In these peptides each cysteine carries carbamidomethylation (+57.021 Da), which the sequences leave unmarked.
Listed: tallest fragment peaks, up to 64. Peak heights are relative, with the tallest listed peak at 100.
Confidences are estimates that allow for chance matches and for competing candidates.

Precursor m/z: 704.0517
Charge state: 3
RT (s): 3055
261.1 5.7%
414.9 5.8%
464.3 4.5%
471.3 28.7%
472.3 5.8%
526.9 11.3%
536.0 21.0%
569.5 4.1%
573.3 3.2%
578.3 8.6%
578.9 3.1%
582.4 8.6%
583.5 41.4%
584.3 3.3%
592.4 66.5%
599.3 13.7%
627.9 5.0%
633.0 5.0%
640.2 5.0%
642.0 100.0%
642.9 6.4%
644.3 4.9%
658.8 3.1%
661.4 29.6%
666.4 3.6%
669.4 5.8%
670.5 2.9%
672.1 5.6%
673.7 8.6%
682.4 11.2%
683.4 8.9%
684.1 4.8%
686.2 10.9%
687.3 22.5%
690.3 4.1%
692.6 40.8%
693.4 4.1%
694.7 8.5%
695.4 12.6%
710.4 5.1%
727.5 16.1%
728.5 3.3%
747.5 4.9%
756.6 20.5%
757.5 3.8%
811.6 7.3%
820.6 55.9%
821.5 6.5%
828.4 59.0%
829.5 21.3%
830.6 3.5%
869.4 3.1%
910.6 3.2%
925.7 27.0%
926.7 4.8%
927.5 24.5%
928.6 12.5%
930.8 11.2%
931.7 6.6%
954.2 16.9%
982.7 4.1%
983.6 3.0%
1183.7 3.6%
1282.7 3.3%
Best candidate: LHARSTGPYSLVTQQPLGGK
How sure: 99%
Chemical formula: C93H152N28O28
Monoisotopic mass: 2109.1331 Da
Share of listed intensity explained: 76%
Protein match: DNA-directed RNA polymerase subunit beta (rpoB, P37870)
Location: 1048-1067
Species: Bacillus subtilis
Precursor neutral mass: 2109.133 Da
Residues the ladder does not order: L1-H2, A3-T6, P8-Y9, P16-L17
Ion assignments:
y3 261.1
y8(2+) 414.9
y9(2+) 464.3
y5 471.3
y5+i 472.3
b10-H2O(2+) 526.9
b10(2+) 536.0
y6-NH3 582.4
b11-H2O(2+) 583.5
b11(2+) 592.4
y6 599.3
b12(2+) 642.0
b6 666.4
b13(2+) 692.6
y13(2+) 694.7
a7 695.4
y7-NH3 710.4
y7 727.5
y7+i 728.5
b14-H2O(2+) 747.5
b14(2+) 756.6
b15(2+) 820.6
y8 828.4
y8+i 829.5
b17(2+) 925.7
y9 927.5
y9+i 928.6
y18(2+) 930.8
b18(2+) 954.2
b19(2+) 982.7
b9 983.6
b11 1183.7
b12 1282.7

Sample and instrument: The sample was prepared from Bacillus subtilis subsp. subtilis str. 168. Proteins were cut into peptides with trypsin. The technique used to fragment the peptides was CID. MS2 resolution: low (0.5 m/z tolerance).